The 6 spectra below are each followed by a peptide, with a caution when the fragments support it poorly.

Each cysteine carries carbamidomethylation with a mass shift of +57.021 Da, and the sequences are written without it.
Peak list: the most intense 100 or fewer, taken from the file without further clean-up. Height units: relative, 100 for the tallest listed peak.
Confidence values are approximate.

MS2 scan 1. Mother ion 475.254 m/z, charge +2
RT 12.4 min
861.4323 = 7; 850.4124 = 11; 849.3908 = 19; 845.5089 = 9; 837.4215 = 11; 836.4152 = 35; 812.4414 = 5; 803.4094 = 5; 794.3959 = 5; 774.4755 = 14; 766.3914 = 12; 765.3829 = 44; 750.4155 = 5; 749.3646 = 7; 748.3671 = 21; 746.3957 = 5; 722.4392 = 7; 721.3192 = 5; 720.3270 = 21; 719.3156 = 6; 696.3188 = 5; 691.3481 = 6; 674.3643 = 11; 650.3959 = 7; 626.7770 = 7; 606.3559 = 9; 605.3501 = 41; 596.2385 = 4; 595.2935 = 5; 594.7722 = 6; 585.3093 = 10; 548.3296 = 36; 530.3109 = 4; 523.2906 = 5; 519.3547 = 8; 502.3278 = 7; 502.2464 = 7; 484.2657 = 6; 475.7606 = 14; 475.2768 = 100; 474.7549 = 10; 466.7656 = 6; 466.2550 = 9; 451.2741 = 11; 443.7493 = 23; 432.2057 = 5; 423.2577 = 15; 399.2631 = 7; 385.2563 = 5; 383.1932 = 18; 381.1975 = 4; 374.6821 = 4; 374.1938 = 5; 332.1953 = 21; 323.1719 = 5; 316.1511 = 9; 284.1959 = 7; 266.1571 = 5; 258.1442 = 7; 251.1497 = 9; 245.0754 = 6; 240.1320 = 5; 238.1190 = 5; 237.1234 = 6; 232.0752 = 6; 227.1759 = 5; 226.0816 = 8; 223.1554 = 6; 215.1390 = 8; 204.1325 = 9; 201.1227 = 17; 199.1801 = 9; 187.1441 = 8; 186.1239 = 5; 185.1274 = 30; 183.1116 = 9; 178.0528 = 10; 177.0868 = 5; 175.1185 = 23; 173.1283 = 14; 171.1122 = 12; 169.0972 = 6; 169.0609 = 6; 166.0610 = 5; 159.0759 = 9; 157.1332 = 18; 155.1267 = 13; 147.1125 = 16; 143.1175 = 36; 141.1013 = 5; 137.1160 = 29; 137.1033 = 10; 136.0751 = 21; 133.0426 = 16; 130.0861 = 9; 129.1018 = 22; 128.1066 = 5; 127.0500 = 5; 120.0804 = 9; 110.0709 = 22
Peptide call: IACGPPQAK(+8.01) (prob. 99%)
Explained intensity: 28%
What each peak is: 765.3829 = y7, 605.3501 = y6, 548.3296 = y5, 836.4152 = y8, 185.1274 = b2, 137.1160 = y1-H2O, 157.1332 = a2, 383.1932 = y7++, 133.0426 = immonium C(cam), 155.1267 = y1, 766.3914 = y7 13C, 451.2741 = y4, 837.4215 = y8 13C, 606.3559 = y6 13C, 266.1571 = y5-NH3++, 323.1719 = internal PPQ, 374.6821 = y7-NH3++

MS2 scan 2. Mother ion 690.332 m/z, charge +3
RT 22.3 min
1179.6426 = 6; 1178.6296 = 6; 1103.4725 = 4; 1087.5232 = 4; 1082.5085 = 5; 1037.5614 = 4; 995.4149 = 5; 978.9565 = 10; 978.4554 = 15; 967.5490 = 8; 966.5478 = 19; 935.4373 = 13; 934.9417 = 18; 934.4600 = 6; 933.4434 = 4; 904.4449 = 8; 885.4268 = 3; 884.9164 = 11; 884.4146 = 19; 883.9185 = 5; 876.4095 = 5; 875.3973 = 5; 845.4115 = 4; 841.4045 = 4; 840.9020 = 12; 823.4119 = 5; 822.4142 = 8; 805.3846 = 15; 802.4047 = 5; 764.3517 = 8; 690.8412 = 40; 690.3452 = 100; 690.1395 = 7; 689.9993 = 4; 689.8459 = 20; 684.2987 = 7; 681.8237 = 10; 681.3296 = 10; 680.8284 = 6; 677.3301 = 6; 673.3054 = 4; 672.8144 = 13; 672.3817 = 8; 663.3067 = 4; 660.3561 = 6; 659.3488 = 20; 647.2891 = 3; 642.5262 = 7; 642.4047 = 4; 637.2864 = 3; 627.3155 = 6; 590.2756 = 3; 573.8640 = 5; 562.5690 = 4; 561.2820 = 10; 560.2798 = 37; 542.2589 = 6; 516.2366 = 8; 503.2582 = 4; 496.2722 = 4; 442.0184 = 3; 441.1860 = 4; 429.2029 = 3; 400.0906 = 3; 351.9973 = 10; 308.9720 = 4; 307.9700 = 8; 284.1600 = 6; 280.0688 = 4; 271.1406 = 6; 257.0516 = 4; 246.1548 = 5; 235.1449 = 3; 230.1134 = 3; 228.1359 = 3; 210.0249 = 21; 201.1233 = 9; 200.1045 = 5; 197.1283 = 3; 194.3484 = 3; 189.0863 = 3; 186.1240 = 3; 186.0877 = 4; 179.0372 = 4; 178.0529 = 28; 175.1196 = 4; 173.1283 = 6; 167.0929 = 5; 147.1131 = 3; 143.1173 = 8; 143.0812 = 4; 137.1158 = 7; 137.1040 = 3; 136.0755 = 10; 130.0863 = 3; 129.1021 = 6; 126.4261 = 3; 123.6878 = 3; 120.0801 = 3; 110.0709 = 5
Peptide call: LSTSGNR(+10.01)PPANAETFSCNK(+8.01) (prob. 99%)
Explained intensity: 26%
What each peak is: 560.2798 = b6, 884.4146 = y16++, 934.9417 = y17++, 978.4554 = y18++, 935.4373 = y17++ 13C, 840.9020 = y15++, 884.9164 = y16++ 13C, 978.9565 = y18++ 13C, 561.2820 = b6 13C, 201.1233 = b2, 764.3517 = y6, 516.2366 = y4, 137.1158 = y1-H2O, 284.1600 = b3-H2O, 542.2589 = b6-H2O, 173.1283 = a2, 875.3973 = y7-H2O, 841.4045 = y15++ 13C, 663.3067 = y5, 496.2722 = b10++, 429.2029 = y3, 120.0801 = immonium F

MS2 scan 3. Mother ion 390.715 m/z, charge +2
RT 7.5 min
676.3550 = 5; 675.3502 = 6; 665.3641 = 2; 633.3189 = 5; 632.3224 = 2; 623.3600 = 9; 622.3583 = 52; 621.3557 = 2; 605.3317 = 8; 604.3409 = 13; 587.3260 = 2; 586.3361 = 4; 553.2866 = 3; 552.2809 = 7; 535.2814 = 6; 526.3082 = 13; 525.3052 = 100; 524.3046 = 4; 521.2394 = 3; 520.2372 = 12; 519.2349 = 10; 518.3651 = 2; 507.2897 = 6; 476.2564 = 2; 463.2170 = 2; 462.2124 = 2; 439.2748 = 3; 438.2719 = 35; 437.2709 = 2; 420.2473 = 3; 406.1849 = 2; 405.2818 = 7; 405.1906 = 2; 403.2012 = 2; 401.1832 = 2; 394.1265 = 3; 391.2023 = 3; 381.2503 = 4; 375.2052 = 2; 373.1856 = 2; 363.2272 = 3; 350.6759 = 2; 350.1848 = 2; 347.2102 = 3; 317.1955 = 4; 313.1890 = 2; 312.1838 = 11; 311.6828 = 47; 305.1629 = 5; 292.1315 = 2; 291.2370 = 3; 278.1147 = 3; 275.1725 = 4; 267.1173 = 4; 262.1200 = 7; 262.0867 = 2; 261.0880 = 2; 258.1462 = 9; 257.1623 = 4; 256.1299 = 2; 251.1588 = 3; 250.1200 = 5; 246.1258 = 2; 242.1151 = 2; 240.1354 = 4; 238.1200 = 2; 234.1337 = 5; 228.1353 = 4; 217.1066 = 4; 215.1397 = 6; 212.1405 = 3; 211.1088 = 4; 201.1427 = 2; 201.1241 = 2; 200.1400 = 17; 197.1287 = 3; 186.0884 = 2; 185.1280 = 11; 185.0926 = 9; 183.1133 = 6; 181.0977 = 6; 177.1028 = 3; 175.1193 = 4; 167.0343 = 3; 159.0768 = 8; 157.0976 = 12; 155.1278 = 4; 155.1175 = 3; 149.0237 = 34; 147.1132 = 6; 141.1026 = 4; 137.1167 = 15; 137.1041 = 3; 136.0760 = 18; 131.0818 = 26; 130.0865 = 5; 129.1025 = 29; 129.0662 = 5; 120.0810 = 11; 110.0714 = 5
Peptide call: SAPSGPVR(+10.01) (prob. 98%)
Explained intensity: 49%
What each peak is: 525.3052 = y5, 622.3583 = y6, 311.6828 = y6++, 438.2719 = y4, 131.0818 = a2, 604.3409 = y6-H2O, 526.3082 = y5 13C, 157.0976 = internal PS-CO, 312.1838 = y6++ 13C, 185.1280 = y1, 623.3600 = y6 13C, 185.0926 = internal PS, 159.0768 = b2, 605.3317 = y6-NH3, 507.2897 = y5-H2O, 228.1353 = a3, 381.2503 = y3, 197.1287 = internal PV, 439.2748 = y4 13C, 242.1151 = internal PSG, 238.1200 = b3-H2O, 256.1299 = b3

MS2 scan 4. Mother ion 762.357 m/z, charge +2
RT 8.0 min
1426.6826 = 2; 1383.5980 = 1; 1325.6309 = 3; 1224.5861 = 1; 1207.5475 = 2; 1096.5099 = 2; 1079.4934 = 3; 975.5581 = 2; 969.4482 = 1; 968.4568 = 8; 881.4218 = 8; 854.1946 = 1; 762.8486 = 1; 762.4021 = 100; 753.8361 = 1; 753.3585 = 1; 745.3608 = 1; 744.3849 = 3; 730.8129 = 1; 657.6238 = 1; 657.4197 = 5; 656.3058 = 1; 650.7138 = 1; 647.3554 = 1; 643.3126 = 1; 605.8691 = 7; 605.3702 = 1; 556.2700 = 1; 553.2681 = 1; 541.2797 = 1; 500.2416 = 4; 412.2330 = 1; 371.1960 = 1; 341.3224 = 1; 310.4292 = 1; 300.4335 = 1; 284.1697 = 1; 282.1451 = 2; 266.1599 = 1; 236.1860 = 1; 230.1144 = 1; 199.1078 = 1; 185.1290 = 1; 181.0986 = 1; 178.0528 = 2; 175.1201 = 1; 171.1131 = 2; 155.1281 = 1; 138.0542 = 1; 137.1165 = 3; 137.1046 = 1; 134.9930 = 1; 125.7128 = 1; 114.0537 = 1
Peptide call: PTTQQSPQDEQEK(+8.01) (prob. 99%)
Explained intensity: 26%
What each peak is: 881.4218 = y7, 968.4568 = y8, 1325.6309 = y11, 1079.4934 = y9-NH3, 137.1165 = y1-H2O, 1096.5099 = y9, 1426.6826 = y12, 171.1131 = a2, 1207.5475 = y10-NH3, 282.1451 = b3-H2O, 753.3585 = precursor-H2O++, 199.1078 = b2, 556.2700 = b5, 656.3058 = y5, 1224.5861 = y10, 230.1144 = internal TQ, 541.2797 = y4, 155.1281 = y1, 266.1599 = y2-H2O, 643.3126 = b6, 181.0986 = b2-H2O, 753.8361 = precursor-NH3++, 412.2330 = y3, 284.1697 = y2

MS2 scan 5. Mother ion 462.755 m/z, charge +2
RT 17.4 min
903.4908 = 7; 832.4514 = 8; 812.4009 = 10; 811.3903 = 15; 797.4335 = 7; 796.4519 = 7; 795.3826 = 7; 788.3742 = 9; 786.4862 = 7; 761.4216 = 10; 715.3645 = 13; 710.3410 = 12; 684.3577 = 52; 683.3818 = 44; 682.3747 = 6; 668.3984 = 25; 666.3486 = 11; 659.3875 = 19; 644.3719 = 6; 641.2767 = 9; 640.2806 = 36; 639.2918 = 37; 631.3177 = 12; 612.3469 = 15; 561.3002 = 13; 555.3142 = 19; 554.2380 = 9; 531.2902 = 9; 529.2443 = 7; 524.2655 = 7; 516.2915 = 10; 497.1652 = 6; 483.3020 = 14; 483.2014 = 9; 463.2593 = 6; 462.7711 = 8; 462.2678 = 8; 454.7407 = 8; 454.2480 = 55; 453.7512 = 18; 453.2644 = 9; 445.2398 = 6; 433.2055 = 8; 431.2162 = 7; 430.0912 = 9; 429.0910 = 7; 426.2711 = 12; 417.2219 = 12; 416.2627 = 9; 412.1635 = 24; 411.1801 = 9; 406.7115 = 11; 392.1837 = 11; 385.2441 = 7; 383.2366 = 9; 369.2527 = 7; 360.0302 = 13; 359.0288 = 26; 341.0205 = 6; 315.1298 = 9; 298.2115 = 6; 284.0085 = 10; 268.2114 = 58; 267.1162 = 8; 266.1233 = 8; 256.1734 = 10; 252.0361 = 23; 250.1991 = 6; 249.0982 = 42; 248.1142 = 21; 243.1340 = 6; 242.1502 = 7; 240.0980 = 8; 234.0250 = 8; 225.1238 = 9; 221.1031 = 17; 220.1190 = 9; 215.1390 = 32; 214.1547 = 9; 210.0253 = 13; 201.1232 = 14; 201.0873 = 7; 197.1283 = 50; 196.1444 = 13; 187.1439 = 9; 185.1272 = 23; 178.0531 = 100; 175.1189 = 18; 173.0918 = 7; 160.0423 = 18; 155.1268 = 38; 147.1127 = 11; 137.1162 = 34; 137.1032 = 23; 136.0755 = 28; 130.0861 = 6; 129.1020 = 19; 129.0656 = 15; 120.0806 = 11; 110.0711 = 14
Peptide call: QHYIDLK(+8.01) (prob. 99%)
Explained intensity: 31%
What each peak is: 268.2114 = y2, 454.2480 = precursor-NH3++, 249.0982 = b2-NH3, 155.1268 = y1, 639.2918 = b5-H2O, 640.2806 = b5-NH3, 137.1162 = y1-H2O, 136.0755 = immonium Y, 412.1635 = b3-NH3, 248.1142 = b2-H2O, 659.3875 = y5, 453.7512 = precursor-H2O++, 110.0711 = immonium H, 392.1837 = internal YID, 411.1801 = b3-H2O, 383.2366 = y3, 266.1233 = b2, 529.2443 = internal HYID, 524.2655 = b4-H2O, 796.4519 = y6, 250.1991 = y2-H2O

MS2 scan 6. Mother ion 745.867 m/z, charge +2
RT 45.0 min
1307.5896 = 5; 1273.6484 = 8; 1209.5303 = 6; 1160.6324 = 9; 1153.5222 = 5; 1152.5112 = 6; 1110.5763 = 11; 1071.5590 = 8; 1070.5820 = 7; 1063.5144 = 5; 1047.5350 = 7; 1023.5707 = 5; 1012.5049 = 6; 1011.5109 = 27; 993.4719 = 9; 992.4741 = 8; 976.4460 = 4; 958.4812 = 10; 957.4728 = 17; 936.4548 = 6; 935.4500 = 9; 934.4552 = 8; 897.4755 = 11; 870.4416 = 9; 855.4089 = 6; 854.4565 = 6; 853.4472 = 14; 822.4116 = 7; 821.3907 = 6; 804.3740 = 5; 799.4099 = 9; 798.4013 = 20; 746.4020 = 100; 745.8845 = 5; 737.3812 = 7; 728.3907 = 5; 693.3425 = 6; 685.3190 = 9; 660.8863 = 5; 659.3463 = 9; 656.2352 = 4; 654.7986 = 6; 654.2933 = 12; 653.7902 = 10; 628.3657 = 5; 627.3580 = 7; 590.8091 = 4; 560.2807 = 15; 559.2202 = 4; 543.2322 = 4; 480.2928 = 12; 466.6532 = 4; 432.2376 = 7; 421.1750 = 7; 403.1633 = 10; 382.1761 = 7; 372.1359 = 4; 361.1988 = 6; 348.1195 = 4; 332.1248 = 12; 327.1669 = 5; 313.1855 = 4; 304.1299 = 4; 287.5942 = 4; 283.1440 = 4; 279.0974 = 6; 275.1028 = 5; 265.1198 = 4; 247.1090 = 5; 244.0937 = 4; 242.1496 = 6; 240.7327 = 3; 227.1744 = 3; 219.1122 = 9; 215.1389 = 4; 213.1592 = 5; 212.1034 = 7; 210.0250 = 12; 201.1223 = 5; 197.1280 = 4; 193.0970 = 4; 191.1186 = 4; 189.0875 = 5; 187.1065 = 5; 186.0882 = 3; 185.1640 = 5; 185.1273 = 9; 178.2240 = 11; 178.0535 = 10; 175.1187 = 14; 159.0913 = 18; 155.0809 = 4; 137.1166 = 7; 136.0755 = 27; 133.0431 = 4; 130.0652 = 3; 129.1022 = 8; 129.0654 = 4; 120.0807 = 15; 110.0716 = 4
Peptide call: EYQISAGDFPEVK(+8.01) (prob. 80%); or something else (prob. 20%)
What each peak is: 136.0755 = immonium Y, 957.4728 = y9, 120.0807 = immonium F, 480.2928 = y4, 958.4812 = y9 13C, 403.1633 = b3-H2O, 870.4416 = y8, 627.3580 = y5, 1070.5820 = y10, 137.1166 = y1-H2O, 421.1750 = b3, 628.3657 = y5 13C, 275.1028 = b2-H2O, 590.8091 = y11-H2O++, 265.1198 = a2

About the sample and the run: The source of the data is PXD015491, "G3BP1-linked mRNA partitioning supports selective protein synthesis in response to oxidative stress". The analysed material came from Homo sapiens. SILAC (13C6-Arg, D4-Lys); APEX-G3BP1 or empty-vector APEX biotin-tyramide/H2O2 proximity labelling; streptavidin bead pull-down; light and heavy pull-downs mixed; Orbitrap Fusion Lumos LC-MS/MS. Conditions of this sample: strain: PC-3; material: cells; extract: streptavidin pull-down of APEX-biotinylated proteins; silac mix: light empty-vector APEX control and heavy APEX-G3BP1. Enzyme: trypsin. MS instrument: Orbitrap Fusion Lumos | fragmentation: HCD.